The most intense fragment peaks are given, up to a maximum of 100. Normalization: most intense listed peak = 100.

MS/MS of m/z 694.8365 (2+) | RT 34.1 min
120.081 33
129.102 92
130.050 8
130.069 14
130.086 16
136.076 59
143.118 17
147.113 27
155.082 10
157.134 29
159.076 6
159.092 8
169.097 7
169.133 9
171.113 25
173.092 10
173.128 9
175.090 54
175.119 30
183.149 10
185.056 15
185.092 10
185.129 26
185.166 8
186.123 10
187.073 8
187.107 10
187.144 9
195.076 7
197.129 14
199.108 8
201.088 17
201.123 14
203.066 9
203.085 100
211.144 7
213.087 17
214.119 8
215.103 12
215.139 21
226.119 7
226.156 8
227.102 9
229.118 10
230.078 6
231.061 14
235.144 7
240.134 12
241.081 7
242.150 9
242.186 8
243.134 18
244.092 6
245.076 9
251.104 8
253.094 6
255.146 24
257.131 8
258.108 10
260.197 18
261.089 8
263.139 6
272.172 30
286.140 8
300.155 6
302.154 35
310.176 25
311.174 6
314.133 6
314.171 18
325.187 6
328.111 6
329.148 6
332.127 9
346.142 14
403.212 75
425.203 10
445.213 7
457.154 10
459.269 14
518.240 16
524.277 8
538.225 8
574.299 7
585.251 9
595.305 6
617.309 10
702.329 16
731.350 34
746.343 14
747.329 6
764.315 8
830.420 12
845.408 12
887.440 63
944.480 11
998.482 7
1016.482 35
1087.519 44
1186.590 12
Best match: MAVAEGVNVDMPR
Probability correct: 99%
PTMs: none
Elemental formula: C57H97N17O19S2
Theoretical neutral mass: 1387.6588 Da
Mass error: -0.3 ppm
Matched intensity: 38%
Cleavages seen: 11 of 12
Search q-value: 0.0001
Order not fixed by the main ion series: M1-A2
Assigned peaks: 175.119 (y1+), 272.172 (y2+), 403.212 (y3+), 518.240 (y4+), 617.309 (y5+), 731.350 (y6+), 830.420 (y7+), 887.440 (y8+), 1016.482 (y9+), 1087.519 (y10+), 1186.590 (y11+), 203.085 (b2+), 302.154 (b3+), 255.146 (y2-NH3+), 998.482 (y9-H2O+), 175.090 (a2+), 242.150 (AVA internal), 258.108 (AEG internal), 286.140 (EGV internal), 300.155 (VAE internal), 329.148 (NVD internal), 346.142 (VDM internal)

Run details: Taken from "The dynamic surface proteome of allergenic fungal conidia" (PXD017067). Live conidia washed in ammonium bicarbonate, shaved with trypsin for 5 min, filtered and dried; secreted proteins purified by C4 SPE and digested. Nano-RSLC C18 reversed-phase, Q Exactive Plus/HF, positive mode, Top10 DDA with HCD. Recorded for this sample: organism: Alternaria alternata; material: resting conidia. Protein digestion was performed with trypsin.